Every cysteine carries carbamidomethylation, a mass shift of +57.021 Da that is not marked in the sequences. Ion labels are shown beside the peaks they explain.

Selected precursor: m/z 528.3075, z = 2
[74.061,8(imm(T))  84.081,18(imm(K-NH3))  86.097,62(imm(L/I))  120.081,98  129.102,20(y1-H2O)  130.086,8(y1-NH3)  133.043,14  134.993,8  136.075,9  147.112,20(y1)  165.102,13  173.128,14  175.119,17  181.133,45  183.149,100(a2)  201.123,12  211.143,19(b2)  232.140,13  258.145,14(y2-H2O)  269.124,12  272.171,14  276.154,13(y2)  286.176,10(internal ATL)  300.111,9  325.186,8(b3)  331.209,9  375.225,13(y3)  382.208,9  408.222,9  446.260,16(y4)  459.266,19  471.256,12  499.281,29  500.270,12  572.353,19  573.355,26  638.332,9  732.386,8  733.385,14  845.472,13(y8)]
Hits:
1) PINATLAVEK	secure
PTMs: none
Formula: C47H82N12O15
Theoretical neutral mass: 1054.6023 Da
Intensity explained: 43%
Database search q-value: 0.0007
Neutral mass: 1054.600 Da
Order taken from the database: P1-I2, A4-L6

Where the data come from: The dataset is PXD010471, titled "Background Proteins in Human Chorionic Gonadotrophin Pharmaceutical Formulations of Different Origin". The sample was sourced from Homo sapiens. The peptides come from proteins digested with trypsin. Fragmentation by HCD; spectra measured on Q Exactive.